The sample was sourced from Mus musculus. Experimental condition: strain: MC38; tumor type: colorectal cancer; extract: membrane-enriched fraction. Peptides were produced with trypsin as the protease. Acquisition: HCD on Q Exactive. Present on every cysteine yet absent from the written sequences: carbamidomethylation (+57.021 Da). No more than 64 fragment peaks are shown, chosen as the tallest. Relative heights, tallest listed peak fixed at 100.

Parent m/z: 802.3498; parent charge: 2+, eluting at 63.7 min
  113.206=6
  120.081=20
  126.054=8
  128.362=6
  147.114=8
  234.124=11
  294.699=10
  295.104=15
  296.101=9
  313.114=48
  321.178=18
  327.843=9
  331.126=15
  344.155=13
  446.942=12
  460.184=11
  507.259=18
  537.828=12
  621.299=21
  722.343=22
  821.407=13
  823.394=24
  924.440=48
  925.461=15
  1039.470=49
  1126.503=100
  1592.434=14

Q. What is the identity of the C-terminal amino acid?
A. That is lysine (K).

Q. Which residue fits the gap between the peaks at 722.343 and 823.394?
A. A residue mass of 101.048, that of threonine (T), matches the observed gap of 101.051.

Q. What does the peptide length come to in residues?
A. 14 residues.

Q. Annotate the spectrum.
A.
mz,ion
120.081,imm F
147.114,y1
313.114,b3-H2O
321.178,y3
331.126,b3
460.184,b4-H2O
507.259,y4
621.299,y5
722.343,y6
823.394,y7
924.440,y8
1039.470,y9
1126.503,y10

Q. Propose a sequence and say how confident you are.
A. ESNFSDTTTNWSSK
Reliability: confident
Lower-ranked matches: none close